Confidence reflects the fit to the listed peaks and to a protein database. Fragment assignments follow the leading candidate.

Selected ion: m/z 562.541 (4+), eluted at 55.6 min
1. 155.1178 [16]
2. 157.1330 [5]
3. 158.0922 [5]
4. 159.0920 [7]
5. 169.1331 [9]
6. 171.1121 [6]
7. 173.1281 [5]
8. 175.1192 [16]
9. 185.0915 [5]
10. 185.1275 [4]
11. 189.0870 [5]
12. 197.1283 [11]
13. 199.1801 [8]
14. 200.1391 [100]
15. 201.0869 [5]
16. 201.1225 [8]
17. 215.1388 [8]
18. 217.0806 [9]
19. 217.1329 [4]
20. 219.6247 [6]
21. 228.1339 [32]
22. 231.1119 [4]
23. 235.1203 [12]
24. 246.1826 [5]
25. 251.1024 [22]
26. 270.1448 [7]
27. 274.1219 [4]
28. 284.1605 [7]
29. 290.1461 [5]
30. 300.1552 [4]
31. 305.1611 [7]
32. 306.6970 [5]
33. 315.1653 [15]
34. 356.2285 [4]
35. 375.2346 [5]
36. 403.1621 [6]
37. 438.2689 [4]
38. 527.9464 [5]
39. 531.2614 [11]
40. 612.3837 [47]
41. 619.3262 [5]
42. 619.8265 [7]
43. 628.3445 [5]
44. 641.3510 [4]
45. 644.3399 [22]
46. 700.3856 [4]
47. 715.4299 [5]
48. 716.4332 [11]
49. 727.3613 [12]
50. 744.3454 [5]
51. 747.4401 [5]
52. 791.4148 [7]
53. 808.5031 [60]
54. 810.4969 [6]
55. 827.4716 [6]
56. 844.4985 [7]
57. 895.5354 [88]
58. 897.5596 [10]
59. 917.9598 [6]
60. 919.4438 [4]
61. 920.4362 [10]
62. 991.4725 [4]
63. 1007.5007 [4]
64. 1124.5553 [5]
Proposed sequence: none found
Observed mass: 2246.135 Da

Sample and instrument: Taxon: Homo sapiens. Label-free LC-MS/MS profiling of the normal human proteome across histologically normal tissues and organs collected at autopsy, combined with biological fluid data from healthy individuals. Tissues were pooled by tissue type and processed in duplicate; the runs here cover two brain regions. Conditions of this sample: material: medulla oblongata; clinical group: normal. The protease used was trypsin. Acquired on Q Exactive HF with HCD.